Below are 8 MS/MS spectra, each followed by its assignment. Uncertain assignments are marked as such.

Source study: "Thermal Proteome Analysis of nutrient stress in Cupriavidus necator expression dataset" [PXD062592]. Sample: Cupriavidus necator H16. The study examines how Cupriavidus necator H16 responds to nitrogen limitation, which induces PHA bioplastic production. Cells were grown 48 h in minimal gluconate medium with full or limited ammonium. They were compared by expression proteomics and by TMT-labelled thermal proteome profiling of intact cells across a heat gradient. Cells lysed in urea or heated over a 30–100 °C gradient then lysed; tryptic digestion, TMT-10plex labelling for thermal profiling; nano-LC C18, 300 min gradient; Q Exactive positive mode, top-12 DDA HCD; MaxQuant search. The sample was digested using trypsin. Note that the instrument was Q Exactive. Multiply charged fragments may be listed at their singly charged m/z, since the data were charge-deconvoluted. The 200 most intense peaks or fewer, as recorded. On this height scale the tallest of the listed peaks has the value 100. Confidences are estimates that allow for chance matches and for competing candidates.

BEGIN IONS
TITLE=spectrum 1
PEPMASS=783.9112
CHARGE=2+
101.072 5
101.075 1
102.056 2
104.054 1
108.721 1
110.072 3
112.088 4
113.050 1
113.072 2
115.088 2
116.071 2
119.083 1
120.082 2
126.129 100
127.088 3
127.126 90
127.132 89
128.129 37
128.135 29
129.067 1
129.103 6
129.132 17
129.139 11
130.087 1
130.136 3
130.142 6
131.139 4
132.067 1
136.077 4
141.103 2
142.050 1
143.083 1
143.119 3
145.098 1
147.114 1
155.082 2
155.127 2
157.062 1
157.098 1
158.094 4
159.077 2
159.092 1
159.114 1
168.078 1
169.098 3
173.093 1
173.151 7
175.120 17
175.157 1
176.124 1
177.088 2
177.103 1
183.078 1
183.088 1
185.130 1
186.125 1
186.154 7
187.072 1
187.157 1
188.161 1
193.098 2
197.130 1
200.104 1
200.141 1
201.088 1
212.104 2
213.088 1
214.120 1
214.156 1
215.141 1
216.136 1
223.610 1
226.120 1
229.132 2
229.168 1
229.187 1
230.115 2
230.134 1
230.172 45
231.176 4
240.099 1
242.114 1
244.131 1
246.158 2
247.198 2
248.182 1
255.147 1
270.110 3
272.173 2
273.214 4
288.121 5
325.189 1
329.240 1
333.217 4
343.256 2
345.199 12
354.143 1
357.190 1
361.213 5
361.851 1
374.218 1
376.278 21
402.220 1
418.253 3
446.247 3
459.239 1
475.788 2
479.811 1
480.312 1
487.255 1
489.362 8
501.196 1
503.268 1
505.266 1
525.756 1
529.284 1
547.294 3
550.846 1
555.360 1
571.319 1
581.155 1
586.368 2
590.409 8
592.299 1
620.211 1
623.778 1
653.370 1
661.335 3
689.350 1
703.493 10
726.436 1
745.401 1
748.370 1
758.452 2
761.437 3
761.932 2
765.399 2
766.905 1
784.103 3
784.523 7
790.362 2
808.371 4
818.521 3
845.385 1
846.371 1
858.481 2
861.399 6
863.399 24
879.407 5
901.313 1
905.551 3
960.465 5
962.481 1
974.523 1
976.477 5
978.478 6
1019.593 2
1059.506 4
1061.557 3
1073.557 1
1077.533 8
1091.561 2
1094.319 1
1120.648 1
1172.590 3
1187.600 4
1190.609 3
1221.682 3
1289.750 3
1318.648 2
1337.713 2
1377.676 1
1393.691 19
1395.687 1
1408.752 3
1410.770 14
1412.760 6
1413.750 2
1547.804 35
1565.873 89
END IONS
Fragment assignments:
175.120	y1
246.158	y2
374.218	y3
758.452	y7
974.523	y9
1061.557	y10
505.266	b2
592.299	b3
808.371	b5
879.407	b6
978.478	b7
1091.561	b8
158.094	y1-NH3
229.132	y2-NH3
357.190	y3-NH3
571.319	y5-NH3
1172.590	y11-NH3
487.255	b2-H2O
790.362	b5-H2O
861.399	b6-H2O
960.465	b7-H2O
1073.557	b8-H2O
101.072	imm Q
102.056	imm E
104.054	imm M
112.088	imm R-NH3
230.172	cleaved tag
126.129	reporter
127.126	reporter
127.132	reporter
128.129	reporter
128.135	reporter
129.132	reporter
129.139	reporter
130.136	reporter
130.142	reporter
131.139	reporter
176.124	y1 isotope
231.176	cleaved tag isotope
Top hit: [TMT6plex]-M[Oxidation]QSSEAVLTQAR picked at isotope +1
Confidence: highly likely, 85%
Runners-up: something else (less likely, 15%)
Calculated mass: 1564.8082 Da
Share of listed intensity explained: 51%
Bond coverage: 9 of 11
Protein match: BON domain-containing protein (H16_B1103, Q0K280)
Species: Cupriavidus necator

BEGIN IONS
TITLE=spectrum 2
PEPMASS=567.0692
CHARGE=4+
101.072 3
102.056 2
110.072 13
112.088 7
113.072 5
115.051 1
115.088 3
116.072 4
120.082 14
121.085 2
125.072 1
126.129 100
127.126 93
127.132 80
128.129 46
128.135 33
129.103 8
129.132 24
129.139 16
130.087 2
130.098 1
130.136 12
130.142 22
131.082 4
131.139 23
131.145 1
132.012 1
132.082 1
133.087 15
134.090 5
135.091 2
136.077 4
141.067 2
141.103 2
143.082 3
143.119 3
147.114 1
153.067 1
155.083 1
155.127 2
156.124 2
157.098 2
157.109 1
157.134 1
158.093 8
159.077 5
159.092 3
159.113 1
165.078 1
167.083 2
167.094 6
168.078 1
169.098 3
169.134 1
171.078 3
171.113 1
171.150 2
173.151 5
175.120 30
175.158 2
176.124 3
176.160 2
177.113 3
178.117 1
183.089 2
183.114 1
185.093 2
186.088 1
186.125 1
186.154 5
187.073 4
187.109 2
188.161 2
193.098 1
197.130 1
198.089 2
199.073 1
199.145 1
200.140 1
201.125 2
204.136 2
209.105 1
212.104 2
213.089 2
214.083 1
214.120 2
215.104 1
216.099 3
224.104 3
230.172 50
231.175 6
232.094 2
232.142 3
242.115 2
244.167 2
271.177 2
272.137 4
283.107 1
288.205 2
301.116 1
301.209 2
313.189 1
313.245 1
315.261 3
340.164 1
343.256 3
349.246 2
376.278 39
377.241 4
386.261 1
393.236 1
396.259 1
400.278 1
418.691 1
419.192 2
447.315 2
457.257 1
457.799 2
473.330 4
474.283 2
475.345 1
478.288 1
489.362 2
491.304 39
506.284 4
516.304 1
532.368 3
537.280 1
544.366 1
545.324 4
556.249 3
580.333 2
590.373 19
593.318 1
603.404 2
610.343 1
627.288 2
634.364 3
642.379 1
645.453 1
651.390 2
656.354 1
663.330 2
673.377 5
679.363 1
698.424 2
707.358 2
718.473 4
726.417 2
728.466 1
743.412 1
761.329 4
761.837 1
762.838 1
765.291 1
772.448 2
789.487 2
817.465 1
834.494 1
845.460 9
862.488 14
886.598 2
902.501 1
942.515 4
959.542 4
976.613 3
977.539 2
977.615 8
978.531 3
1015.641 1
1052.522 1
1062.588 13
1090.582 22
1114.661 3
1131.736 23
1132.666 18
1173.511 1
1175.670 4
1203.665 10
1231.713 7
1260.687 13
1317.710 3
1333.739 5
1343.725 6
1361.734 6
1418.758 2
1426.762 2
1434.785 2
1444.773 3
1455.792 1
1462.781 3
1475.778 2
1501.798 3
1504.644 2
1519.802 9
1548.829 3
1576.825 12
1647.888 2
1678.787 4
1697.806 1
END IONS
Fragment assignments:
376.278	y1
491.304	y2
590.373	y3
651.390	b3
862.488	b5
959.542	b6
1090.582	b7
1203.665	b8
1260.687	b9
1361.734	b10
1462.781	b11
1519.802	b12
1576.825	b13
634.364	b3-NH3
845.460	b5-NH3
942.515	b6-NH3
537.280	b7-NH3++
1343.725	b10-H2O
1444.773	b11-H2O
1501.798	b12-H2O
396.259	a1
834.494	a5
1062.588	a7
1175.670	a8
1333.739	a10
1434.785	a11
1548.829	a13
198.089	TGG-H2O internal
214.120	GGV internal
216.099	TGG internal
313.189	GGVV internal
110.072	imm H
112.088	imm R-NH3
230.172	cleaved tag
126.129	reporter
127.126	reporter
127.132	reporter
128.129	reporter
128.135	reporter
129.132	reporter
129.139	reporter
130.136	reporter
130.142	reporter
131.139	reporter
131.145	reporter
231.175	cleaved tag isotope
Top hit: [TMT6plex]-H[Carbamidomethyl]ARPNPMLGTTGGVVDK[TMT6plex]
Confidence: more likely than not, 70%
Runners-up: something else (less likely, 30%)

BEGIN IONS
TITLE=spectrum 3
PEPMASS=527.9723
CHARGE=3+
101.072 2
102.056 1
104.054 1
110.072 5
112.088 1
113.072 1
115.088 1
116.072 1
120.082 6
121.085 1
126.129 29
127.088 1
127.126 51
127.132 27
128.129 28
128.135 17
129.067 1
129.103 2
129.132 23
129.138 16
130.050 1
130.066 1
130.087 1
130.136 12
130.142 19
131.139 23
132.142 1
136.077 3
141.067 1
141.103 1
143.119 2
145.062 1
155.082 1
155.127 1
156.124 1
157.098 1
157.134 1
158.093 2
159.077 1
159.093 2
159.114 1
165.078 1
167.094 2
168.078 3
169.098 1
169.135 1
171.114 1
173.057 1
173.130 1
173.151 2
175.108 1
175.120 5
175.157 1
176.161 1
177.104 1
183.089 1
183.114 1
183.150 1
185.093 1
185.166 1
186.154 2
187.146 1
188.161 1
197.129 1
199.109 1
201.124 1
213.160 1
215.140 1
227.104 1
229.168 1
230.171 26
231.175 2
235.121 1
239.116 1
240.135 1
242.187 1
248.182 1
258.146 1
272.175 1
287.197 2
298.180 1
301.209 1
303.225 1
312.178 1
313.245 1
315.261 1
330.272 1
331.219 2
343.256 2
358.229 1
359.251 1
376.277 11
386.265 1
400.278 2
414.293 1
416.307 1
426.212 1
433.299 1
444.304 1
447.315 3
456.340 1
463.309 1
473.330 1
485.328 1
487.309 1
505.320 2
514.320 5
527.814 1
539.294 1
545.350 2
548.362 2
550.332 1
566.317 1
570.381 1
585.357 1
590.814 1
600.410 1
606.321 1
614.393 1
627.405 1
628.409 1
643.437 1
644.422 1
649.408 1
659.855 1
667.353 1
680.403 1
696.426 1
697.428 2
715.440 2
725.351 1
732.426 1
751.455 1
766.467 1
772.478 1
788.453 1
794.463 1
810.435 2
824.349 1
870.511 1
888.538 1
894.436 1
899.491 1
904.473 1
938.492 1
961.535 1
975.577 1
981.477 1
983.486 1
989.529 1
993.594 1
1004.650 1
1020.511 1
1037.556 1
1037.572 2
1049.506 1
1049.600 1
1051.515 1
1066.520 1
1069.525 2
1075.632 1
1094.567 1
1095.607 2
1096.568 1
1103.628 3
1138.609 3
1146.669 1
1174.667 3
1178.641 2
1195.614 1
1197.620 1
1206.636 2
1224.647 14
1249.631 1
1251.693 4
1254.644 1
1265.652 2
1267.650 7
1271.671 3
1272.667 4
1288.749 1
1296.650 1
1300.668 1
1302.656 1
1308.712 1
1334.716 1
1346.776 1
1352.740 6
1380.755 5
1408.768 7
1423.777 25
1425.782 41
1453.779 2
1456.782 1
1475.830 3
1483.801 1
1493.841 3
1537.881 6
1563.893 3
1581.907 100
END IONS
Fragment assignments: none
Top hit: unassigned

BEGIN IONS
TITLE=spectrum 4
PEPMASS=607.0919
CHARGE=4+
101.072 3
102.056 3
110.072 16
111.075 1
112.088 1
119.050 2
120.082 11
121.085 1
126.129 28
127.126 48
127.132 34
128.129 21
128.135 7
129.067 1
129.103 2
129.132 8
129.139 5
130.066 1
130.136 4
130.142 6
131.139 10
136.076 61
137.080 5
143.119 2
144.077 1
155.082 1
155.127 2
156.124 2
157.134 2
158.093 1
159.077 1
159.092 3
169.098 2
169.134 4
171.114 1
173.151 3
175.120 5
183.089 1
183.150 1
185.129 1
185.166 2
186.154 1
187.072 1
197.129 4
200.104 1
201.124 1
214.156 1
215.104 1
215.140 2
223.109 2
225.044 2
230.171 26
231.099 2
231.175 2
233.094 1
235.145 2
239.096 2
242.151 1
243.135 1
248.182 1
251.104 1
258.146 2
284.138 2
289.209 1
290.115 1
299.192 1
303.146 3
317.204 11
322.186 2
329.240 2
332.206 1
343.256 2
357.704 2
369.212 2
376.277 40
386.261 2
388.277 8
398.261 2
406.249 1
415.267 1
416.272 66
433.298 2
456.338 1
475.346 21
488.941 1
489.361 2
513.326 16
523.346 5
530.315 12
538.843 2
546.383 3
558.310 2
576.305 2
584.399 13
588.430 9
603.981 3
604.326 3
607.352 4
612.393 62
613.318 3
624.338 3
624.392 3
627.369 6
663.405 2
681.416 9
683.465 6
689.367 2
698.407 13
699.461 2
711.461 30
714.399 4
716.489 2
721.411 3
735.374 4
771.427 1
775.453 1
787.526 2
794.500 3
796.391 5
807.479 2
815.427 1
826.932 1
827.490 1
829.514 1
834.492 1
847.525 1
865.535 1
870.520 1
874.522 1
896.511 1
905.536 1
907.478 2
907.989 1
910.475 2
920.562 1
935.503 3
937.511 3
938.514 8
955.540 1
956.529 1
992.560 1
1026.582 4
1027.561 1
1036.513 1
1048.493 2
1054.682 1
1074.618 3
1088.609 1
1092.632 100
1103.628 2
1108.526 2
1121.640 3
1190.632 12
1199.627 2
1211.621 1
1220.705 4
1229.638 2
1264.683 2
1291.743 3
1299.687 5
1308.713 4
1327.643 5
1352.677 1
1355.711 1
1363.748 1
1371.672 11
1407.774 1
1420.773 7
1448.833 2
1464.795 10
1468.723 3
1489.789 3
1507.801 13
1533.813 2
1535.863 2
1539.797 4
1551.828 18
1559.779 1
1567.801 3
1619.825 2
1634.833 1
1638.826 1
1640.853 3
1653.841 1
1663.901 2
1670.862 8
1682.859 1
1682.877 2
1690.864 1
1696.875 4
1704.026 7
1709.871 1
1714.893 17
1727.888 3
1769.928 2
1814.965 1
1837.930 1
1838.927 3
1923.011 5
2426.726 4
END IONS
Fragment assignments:
376.277	y1
475.346	y2
588.430	y3
716.489	y4
787.526	y5
1054.682	y8
1308.713	y10
1407.774	y11
1464.795	y12
1551.828	y13
1714.893	y14
907.478	y15++
317.204	b1
416.272	b2
513.326	b3
612.393	b4
711.461	b5
874.522	b6
1371.672	b11
1468.723	b12
1567.801	b13
1638.826	b14
1709.871	b15
1837.930	b16
699.461	y4-NH3
1190.632	y9-NH3
1533.813	y13-H2O
1696.875	y14-H2O
398.261	b2-H2O
289.209	a1
388.277	a2
584.399	a4
683.465	a5
1539.797	a13
143.119	VA-CO internal
169.134	VP-CO internal
171.114	VA internal
197.129	VP internal
200.104	AQ internal
201.124	VT internal
214.156	QL-CO internal
223.109	YS-CO internal
233.094	YS-H2O internal
242.151	QL internal
251.104	YS internal
258.146	GVT internal
101.072	imm Q
136.076	imm Y
230.171	cleaved tag
126.129	reporter
127.126	reporter
127.132	reporter
128.129	reporter
128.135	reporter
129.132	reporter
129.139	reporter
130.136	reporter
130.142	reporter
131.139	reporter
137.080	imm Y isotope
231.175	cleaved tag isotope
1838.927	b16 isotope
Top hit: [TMT6plex]-SVPVVYSGVTDPVAAQLVK[TMT6plex] and a calcium ion in place of two protons (+37.947 Da), position not fixed by the fragments
Confidence: highly likely, 90%
Protein match: ABC transporter substrate-binding protein (H16_A1399, Q0KBT6)
Species: Cupriavidus necator

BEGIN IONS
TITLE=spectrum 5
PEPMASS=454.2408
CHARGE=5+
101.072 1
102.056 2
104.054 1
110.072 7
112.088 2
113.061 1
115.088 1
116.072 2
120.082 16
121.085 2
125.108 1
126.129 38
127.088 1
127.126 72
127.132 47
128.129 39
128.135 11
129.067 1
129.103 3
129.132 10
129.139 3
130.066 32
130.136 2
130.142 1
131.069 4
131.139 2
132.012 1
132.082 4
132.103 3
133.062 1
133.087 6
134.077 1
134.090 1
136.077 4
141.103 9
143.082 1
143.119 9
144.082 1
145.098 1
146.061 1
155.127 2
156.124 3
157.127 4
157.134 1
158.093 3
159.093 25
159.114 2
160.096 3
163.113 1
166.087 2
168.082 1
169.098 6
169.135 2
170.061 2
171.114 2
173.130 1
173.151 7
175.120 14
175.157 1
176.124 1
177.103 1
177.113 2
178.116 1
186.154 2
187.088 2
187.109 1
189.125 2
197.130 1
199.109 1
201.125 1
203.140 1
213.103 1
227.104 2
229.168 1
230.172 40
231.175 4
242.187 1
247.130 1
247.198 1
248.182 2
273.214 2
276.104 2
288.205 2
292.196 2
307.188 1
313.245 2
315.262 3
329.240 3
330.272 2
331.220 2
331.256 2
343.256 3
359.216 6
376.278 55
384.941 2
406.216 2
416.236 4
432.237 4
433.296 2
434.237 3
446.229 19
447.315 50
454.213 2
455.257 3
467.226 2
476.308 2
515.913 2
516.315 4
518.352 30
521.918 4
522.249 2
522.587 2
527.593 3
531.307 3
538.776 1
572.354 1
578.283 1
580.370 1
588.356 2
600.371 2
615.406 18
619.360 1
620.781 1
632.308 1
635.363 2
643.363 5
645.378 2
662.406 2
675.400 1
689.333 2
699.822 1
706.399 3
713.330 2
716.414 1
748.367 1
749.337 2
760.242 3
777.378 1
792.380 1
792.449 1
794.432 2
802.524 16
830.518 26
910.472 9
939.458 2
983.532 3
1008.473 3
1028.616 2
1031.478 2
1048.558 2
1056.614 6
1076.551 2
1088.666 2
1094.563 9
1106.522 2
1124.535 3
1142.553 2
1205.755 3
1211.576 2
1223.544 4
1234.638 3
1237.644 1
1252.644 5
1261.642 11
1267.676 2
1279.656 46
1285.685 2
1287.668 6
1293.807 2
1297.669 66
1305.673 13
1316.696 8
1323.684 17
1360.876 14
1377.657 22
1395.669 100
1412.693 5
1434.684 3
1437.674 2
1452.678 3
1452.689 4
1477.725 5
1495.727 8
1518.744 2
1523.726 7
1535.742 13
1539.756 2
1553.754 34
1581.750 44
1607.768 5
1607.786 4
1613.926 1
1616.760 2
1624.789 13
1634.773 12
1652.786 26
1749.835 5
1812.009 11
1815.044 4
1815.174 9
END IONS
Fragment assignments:
376.278	y1
447.315	y2
518.352	y3
615.406	y4
1211.576	y8
1437.674	y10
359.216	b1
416.236	b2
830.518	b4
1056.614	b6
1395.669	b8
1581.750	b9
1652.786	b10
1749.835	b11
1008.473	y7-NH3
1377.657	b8-H2O
689.333	b8-H2O++
1634.773	b10-H2O
331.220	a1
802.524	a4
1028.616	a6
1553.754	a9
1624.789	a10
115.088	AA-CO internal
141.103	AP-CO internal
143.082	AA internal
169.098	AP internal
199.109	PE-CO internal
227.104	PE internal
102.056	imm E
159.093	imm W
230.172	cleaved tag
126.129	reporter
127.126	reporter
127.132	reporter
128.129	reporter
128.135	reporter
129.132	reporter
129.139	reporter
130.136	reporter
130.142	reporter
131.139	reporter
160.096	imm W isotope
231.175	cleaved tag isotope
Top hit: [TMT6plex]-EGGK[TMT6plex]PEWDWAPAAK[TMT6plex] with a calcium ion in place of two protons (+37.947 Da); the site is not settled
Confidence: highly likely, 90%
Protein match: Polyribonucleotide nucleotidyltransferase (pnp, Q0KCT4)
Species: Cupriavidus necator

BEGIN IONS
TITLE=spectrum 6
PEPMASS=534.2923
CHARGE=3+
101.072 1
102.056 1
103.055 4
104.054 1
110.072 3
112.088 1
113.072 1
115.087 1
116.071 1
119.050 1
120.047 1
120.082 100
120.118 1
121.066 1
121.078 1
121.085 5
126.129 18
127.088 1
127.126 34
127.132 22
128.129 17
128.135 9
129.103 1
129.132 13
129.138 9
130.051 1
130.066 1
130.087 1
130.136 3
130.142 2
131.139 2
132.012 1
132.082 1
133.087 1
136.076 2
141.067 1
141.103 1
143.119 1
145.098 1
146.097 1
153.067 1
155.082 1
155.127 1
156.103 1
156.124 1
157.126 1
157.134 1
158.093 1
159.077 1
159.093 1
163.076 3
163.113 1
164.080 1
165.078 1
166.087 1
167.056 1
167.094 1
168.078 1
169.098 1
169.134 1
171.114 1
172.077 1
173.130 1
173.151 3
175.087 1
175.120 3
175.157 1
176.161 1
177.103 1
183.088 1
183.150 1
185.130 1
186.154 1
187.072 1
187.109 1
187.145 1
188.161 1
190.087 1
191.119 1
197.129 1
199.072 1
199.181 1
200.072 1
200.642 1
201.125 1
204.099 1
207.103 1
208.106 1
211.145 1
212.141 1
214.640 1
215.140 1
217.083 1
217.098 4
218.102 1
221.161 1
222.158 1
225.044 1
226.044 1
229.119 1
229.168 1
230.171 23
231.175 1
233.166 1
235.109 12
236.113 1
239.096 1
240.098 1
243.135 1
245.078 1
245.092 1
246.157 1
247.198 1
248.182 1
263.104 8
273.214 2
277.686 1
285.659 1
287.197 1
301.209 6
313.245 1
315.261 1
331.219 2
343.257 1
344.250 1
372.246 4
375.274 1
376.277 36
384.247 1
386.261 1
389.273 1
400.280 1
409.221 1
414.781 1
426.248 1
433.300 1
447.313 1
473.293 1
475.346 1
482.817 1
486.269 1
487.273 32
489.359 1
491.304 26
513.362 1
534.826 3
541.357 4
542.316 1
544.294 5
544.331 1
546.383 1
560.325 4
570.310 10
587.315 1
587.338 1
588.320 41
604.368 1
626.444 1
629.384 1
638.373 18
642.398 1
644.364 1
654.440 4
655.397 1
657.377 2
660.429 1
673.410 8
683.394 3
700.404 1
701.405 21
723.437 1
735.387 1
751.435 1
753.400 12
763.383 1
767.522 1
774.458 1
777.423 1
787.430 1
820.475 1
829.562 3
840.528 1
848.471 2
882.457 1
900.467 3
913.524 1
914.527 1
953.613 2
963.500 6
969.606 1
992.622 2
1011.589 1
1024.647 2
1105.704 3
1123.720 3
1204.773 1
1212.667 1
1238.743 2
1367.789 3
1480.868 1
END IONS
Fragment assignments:
376.277	y1
491.304	y2
246.157	y2++
638.373	y3
753.400	y4
900.467	y5
301.209	b1
372.246	b2
487.273	b3
588.320	b4
701.405	b5
848.471	b6
963.500	b7
473.293	y2-H2O
735.387	y4-H2O
882.457	y5-H2O
570.310	b4-H2O
683.394	b5-H2O
273.214	a1
344.250	a2
560.325	a4
673.410	a5
820.475	a6
159.077	AD-CO internal
187.072	AD internal
187.145	TL-CO internal
197.129	TL-H2O internal
199.072	DT-H2O internal
215.140	TL internal
217.083	DT internal
235.109	FD-CO internal
263.104	FD internal
120.082	imm F
230.171	cleaved tag
126.129	reporter
127.126	reporter
127.132	reporter
128.129	reporter
128.135	reporter
129.132	reporter
129.138	reporter
130.136	reporter
130.142	reporter
131.139	reporter
231.175	cleaved tag isotope
236.113	FD-CO internal isotope
Top hit: [TMT6plex]-AADTLFDFDK[TMT6plex]
Confidence: almost certain, 99%
Calculated mass: 1599.8550 Da
Precursor mass error: +0.0 ppm
Share of listed intensity explained: 78%
Bond coverage: 9 of 9
Protein match: OmpA family protein (H16_A0788, Q0KDI6)
Species: Cupriavidus necator

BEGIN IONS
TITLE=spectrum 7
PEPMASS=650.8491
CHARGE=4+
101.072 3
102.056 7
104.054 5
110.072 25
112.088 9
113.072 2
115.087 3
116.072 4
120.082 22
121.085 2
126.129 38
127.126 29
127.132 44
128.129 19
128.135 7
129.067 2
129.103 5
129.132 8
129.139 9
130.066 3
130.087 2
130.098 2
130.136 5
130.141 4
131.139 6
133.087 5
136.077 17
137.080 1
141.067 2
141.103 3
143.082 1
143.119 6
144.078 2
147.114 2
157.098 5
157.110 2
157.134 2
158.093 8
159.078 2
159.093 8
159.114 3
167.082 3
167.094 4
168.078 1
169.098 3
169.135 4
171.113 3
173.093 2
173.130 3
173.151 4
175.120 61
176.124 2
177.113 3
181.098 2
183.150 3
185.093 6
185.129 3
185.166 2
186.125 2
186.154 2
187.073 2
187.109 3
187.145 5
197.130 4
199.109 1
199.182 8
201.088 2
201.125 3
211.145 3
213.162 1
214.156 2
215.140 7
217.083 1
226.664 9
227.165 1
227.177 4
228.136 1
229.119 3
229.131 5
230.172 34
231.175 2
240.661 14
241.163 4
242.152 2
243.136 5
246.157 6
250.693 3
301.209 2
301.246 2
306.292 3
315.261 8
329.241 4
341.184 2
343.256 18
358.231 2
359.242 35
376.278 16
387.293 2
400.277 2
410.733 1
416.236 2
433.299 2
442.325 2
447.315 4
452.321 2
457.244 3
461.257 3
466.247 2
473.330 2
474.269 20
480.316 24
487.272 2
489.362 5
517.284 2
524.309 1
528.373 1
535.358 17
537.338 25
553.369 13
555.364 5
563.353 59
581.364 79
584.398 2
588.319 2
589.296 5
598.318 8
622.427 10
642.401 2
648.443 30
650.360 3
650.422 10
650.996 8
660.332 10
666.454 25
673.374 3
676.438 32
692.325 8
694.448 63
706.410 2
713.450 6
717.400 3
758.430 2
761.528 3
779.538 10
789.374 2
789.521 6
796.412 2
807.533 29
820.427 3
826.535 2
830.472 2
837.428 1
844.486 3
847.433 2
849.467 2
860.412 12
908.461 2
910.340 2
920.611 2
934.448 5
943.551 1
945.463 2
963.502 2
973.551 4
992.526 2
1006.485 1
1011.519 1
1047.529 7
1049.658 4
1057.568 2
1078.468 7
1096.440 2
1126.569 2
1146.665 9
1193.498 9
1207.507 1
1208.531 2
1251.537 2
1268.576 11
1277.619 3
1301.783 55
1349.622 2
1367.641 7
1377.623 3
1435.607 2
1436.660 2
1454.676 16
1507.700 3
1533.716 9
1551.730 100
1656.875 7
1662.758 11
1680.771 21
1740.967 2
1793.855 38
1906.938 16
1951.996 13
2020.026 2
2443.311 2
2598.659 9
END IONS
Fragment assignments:
175.120	y1
246.157	y2
359.242	y3
474.269	y4
589.296	y5
660.332	y6
789.374	y7
860.412	y8
1268.576	y12
1367.641	y13
1454.676	y14
1551.730	y15
1680.771	y16
1793.855	y17
1906.938	y18
2020.026	y19
343.256	b1
480.316	b2
240.661	b2++
581.364	b3
694.448	b4
807.533	b5
920.611	b6
1049.658	b7
1740.967	b14
157.110	y1-H2O
158.093	y1-NH3
229.131	y2-NH3
457.244	y4-NH3
1436.660	y14-H2O
1533.716	y15-H2O
1662.758	y16-H2O
945.463	y18-NH3++
563.353	b3-H2O
676.438	b4-H2O
789.521	b5-H2O
315.261	a1
452.321	a2
553.369	a3
666.454	a4
779.538	a5
129.103	VG-CO internal
143.119	GL-CO internal
157.098	VG internal
157.134	IA-CO internal
159.078	AD-CO internal
159.114	SV-CO internal
167.082	PS-H2O internal
169.098	SV-H2O internal
171.113	GL internal
173.093	AE-CO internal
185.093	PS internal
185.129	IA internal
187.073	AD internal
187.109	SV internal
187.145	TL-CO internal
197.130	TL-H2O internal
199.182	LI-CO internal
201.088	AE internal
201.125	DI-CO internal
215.140	TL internal
227.177	LI internal
229.119	DI internal
243.136	IE internal
341.184	PSVG internal
102.056	imm E
110.072	imm H
112.088	imm R-NH3
230.172	cleaved tag
126.129	reporter
127.126	reporter
127.132	reporter
128.129	reporter
128.135	reporter
129.132	reporter
129.139	reporter
130.136	reporter
130.141	reporter
131.139	reporter
176.124	y1 isotope
231.175	cleaved tag isotope
241.163	b2++ isotope
Top hit: [TMT6plex]-IHTLIIEPSVGLTDAEADDIAR, carrying a sodium ion in place of a proton (+21.982 Da) at an undetermined site
Confidence: highly likely, 90%
Protein match: Succinate--CoA ligase [ADP-forming] subunit beta (sucC, Q0KE75)
Species: Cupriavidus necator

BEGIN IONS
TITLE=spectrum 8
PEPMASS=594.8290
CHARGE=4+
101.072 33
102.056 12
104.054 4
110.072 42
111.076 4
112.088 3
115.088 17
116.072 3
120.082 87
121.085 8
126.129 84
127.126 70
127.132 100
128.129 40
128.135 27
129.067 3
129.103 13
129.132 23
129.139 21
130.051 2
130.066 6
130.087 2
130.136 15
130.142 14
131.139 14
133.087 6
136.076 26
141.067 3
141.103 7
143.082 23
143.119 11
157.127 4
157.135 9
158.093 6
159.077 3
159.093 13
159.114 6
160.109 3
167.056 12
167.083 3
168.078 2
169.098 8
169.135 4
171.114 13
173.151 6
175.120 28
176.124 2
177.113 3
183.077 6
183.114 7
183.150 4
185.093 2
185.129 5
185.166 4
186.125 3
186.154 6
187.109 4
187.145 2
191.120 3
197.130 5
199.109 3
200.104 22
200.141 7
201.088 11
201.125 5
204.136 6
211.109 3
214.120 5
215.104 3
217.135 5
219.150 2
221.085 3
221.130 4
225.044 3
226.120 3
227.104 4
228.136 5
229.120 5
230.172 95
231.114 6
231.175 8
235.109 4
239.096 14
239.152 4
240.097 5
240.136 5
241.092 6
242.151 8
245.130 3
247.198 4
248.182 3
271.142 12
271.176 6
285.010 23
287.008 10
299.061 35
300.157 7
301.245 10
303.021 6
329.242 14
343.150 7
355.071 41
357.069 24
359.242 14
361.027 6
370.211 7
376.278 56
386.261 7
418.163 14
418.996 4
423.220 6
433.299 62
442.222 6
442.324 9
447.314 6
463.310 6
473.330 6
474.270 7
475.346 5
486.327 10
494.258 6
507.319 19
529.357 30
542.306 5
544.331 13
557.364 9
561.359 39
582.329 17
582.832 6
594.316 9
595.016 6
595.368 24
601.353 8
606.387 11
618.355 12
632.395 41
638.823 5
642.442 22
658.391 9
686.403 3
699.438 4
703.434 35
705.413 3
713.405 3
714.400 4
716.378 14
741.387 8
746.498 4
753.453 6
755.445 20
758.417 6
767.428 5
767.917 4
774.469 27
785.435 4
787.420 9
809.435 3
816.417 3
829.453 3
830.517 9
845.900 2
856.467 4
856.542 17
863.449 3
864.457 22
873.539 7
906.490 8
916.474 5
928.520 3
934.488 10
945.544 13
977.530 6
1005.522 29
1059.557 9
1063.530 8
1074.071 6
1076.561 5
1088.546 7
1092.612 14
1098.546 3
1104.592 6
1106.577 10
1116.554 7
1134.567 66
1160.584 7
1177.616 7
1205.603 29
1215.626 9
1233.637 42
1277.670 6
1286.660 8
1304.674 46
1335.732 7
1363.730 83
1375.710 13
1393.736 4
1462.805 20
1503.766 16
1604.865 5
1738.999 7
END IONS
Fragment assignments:
433.299	y2
561.359	y3
632.395	y4
703.434	y5
774.469	y6
873.539	y7
686.403	y12++
486.327	b2
601.353	b3
716.378	b4
863.449	b5
934.488	b6
1005.522	b7
1134.567	b8
1233.637	b9
1304.674	b10
1375.710	b11
1503.766	b12
544.331	y3-NH3
713.405	y13-NH3++
423.220	b5-H2O++
916.474	b6-H2O
494.258	b7-H2O++
1116.554	b8-H2O
1215.626	b9-H2O
1286.660	b10-H2O
906.490	a6
977.530	a7
1106.577	a8
214.120	AAA internal
242.151	VAA internal
271.142	AAQ internal
300.157	AEV internal
370.211	VAAQ internal
557.364	AQK[TMT6plex] internal
101.072	imm Q
102.056	imm E
120.082	imm F
230.172	cleaved tag
126.129	reporter
127.126	reporter
127.132	reporter
128.129	reporter
128.135	reporter
129.132	reporter
129.139	reporter
130.136	reporter
130.142	reporter
131.139	reporter
121.085	imm F isotope
231.175	cleaved tag isotope
Top hit: [TMT6plex]-KQDDFAAEVAAQVAAAQK[TMT6plex]G
Confidence: about even, 55%
Runners-up: K[TMT6plex]QDDFAAEVAAQVAAAQK[TMT6plex]G (about even, 40%)
Protein match: Elongation factor Ts (tsf, Q0KA17)
Species: Cupriavidus necator